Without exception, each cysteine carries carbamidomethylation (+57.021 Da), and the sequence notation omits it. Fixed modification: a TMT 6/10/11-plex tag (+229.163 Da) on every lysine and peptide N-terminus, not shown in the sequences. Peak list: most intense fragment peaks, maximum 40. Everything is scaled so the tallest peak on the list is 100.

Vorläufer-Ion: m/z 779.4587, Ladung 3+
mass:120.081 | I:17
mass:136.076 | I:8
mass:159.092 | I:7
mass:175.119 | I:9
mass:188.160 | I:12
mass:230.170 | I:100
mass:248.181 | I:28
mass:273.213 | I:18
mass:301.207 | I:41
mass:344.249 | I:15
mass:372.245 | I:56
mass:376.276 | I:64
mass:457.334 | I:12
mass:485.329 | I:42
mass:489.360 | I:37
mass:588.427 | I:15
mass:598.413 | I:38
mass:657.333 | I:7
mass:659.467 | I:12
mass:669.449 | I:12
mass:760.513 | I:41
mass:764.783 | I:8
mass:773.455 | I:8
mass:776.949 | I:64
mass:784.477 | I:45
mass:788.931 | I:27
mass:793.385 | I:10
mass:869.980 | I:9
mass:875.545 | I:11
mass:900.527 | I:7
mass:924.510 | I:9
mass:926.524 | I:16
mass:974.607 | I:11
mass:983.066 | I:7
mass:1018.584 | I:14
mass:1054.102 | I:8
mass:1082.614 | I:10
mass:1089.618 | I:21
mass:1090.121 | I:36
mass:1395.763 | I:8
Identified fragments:
  376.276 y1
  489.360 y2
  588.427 y3
  659.467 y4
  760.513 y5
  875.545 y6
  974.607 y7
  776.949 y12 2+
  869.980 y14 2+
  926.524 y15 2+
  983.066 y16 2+
  1018.584 y17 2+
  301.207 b1
  372.245 b2
  485.329 b3
  598.413 b4
  669.449 b5
  784.477 b6
  788.931 b13 2+
  924.510 b16 2+
  273.213 a1
  344.249 a2
  457.334 a3
  773.455 parent-H2O 3+
  120.081 F immonium
  230.170 tag ion
Match: AAIIADSSTFRVDTAVIK, 99%
Modified residues: only the fixed ones
Error: +1.1 ppm
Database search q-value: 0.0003
Protein: Eukaryotic translation initiation factor 4 gamma 3 (EIF4G3, O43432)
Organism: Homo sapiens
Observed mass: 2335.354 Da
Order not fixed by the main ion series: S7-R11

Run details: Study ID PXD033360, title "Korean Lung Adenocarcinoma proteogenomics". The material is from Homo sapiens. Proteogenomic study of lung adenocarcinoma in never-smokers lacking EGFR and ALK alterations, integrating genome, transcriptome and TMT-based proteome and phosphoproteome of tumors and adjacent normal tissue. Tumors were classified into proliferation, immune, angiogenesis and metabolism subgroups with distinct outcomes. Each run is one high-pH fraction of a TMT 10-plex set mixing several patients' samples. Proteins were digested with trypsin. Data were collected with HCD fragmentation on Q Exactive.